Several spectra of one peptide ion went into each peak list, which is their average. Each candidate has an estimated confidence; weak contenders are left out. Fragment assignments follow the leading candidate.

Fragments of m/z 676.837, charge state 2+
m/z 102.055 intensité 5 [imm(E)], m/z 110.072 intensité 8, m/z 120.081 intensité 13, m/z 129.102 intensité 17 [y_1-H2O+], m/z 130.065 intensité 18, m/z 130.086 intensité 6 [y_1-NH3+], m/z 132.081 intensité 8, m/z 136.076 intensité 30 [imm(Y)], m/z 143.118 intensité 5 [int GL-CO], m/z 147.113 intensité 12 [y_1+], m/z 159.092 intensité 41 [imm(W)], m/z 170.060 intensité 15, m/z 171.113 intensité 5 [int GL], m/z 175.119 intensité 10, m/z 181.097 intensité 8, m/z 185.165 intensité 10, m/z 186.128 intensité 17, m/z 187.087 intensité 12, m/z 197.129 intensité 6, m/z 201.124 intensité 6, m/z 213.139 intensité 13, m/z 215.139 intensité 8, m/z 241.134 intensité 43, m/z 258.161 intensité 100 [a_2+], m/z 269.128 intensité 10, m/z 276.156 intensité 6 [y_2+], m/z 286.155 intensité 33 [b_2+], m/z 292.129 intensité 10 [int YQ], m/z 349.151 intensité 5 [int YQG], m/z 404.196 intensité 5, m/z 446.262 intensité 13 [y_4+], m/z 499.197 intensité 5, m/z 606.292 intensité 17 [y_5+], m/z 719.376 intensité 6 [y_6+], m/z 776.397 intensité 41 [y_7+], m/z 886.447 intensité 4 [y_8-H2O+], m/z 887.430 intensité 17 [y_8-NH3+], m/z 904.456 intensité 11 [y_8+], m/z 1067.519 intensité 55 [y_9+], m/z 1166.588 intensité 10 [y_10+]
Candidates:
  WVYQGLC(cam)GLEK [very high, 99%]
PTMs: carbamidomethylation on C7 | Chemical formula: C62H93N15O17S | Intensity explained: 68% | Cleavages seen: 9 of 10 | Source protein: Anaerobic glycerol-3-phosphate dehydrogenase subunit A (glpA, P0A9C0) | Location: 526-536 | Order not shown by the fragments: G8-L9

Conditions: Source organism: Escherichia coli. Fragmentation mode: HCD.